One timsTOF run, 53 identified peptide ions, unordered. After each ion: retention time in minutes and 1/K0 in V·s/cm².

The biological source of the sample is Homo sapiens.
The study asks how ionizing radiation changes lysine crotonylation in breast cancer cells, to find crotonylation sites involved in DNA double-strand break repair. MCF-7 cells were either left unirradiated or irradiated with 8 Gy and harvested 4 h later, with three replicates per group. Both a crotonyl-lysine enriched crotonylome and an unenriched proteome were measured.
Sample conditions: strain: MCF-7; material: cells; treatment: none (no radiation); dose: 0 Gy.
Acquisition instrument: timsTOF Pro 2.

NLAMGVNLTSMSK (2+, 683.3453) RT 40.3 min; 1/K0 = 0.994
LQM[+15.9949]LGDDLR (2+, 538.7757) RT 16.5 min; 1/K0 = 0.890
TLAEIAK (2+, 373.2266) RT 20.2 min; 1/K0 = 0.799
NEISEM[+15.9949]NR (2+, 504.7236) RT 10.8 min; 1/K0 = 0.841
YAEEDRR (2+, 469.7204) RT 9.5 min; 1/K0 = 0.815
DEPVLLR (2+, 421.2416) RT 30.9 min; 1/K0 = 0.814
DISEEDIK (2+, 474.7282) RT 12.8 min; 1/K0 = 0.832
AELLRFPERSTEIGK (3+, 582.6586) RT 37.7 min; 1/K0 = 0.889
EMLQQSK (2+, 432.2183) RT 12.0 min; 1/K0 = 0.793
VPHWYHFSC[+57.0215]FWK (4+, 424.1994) RT 40.8 min; 1/K0 = 0.781
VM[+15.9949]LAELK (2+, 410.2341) RT 21.3 min; 1/K0 = 0.818
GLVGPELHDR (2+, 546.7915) RT 21.5 min; 1/K0 = 0.899
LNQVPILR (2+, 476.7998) RT 29.4 min; 1/K0 = 0.858
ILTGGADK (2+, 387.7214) RT 12.8 min; 1/K0 = 0.739
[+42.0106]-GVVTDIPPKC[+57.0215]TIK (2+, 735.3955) RT 24.9 min; 1/K0 = 1.012
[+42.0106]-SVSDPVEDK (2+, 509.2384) RT 14.9 min; 1/K0 = 0.855
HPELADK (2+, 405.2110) RT 10.5 min; 1/K0 = 0.779
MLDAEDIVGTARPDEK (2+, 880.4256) RT 35.3 min; 1/K0 = 1.128
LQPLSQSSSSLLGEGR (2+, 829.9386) RT 48.8 min; 1/K0 = 1.098
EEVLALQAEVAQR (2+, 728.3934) RT 35.6 min; 1/K0 = 1.005
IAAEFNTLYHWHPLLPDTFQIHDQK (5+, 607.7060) RT 50.6 min; 1/K0 = 0.909
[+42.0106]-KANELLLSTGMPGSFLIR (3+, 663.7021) RT 52.4 min; 1/K0 = 0.968
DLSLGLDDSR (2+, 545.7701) RT 13.0 min; 1/K0 = 0.870
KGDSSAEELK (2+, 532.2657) RT 10.5 min; 1/K0 = 0.886
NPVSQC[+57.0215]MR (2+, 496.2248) RT 14.0 min; 1/K0 = 0.823
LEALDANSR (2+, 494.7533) RT 19.3 min; 1/K0 = 0.841
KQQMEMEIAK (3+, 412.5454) RT 15.5 min; 1/K0 = 0.734
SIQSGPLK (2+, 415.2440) RT 17.1 min; 1/K0 = 0.767
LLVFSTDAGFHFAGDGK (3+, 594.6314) RT 48.5 min; 1/K0 = 0.892
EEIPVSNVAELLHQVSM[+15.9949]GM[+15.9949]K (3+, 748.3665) RT 43.0 min; 1/K0 = 0.915
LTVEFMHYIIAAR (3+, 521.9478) RT 51.8 min; 1/K0 = 0.816
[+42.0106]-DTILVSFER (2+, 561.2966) RT 43.4 min; 1/K0 = 0.900
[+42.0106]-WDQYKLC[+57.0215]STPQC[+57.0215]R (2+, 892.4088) RT 44.7 min; 1/K0 = 1.124
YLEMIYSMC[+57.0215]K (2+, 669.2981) RT 43.4 min; 1/K0 = 0.962
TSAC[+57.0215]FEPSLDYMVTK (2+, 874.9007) RT 43.9 min; 1/K0 = 1.088
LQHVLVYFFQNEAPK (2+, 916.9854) RT 46.5 min; 1/K0 = 1.162
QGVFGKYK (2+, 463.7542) RT 16.0 min; 1/K0 = 0.824
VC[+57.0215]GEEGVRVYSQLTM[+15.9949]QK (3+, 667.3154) RT 38.3 min; 1/K0 = 0.926
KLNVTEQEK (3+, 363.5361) RT 11.2 min; 1/K0 = 0.727
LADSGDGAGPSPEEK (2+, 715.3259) RT 13.4 min; 1/K0 = 0.950
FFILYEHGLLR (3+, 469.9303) RT 49.2 min; 1/K0 = 0.823
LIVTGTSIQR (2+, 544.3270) RT 27.8 min; 1/K0 = 0.886
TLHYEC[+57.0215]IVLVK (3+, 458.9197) RT 36.3 min; 1/K0 = 0.833
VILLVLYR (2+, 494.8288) RT 52.7 min; 1/K0 = 0.884
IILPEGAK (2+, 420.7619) RT 27.2 min; 1/K0 = 0.783
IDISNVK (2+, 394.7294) RT 22.3 min; 1/K0 = 0.753
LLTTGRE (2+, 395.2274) RT 14.1 min; 1/K0 = 0.784
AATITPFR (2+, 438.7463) RT 29.1 min; 1/K0 = 0.792
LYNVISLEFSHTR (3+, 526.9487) RT 43.3 min; 1/K0 = 0.858
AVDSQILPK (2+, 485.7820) RT 26.4 min; 1/K0 = 0.835
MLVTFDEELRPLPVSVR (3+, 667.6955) RT 51.0 min; 1/K0 = 0.926
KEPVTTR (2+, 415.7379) RT 9.1 min; 1/K0 = 0.756
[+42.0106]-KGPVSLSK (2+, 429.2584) RT 22.7 min; 1/K0 = 0.793